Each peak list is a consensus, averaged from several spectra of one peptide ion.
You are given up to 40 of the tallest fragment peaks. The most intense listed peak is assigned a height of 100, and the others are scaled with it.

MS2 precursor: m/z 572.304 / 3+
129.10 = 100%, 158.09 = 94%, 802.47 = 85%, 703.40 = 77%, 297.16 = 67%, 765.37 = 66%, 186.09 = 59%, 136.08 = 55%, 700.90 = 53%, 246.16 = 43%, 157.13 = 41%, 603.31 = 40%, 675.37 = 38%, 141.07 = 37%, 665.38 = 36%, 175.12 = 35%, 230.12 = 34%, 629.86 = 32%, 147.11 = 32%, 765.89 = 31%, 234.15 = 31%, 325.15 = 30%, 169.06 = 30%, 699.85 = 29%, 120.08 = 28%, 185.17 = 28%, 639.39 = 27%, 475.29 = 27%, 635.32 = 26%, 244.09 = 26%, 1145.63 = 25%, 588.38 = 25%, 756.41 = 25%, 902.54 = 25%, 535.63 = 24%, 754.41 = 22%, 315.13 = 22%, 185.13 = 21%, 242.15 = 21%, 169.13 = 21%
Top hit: NAEAALNEVKAELQSK
Confidence: 0.99
Not ruled out: none
Modifications: none | Elemental formula: C72H123N21O27 | Theoretical neutral mass: 1713.8897 Da | Bonds covered: 10 of 15 | Order not fixed by the main ion series: N1-A2, N7-E8, V9-K10, A11-E12, L13-Q14
Assigned peaks:
- 129.10: y1-H2O
- 147.11: y1
- 158.09: a2
- 169.06: b2-NH3
- 186.09: b2
- 234.15: y2
- 315.13: b3
- 475.29: y4
- 629.86: y11^2+
- 665.38: y12^2+
- 675.37: y6
- 700.90: y13^2+
- 756.41: y14-H2O^2+
- 902.54: y8
- 1145.63: y10

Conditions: Taxonomy: Escherichia coli. Fragmented using HCD.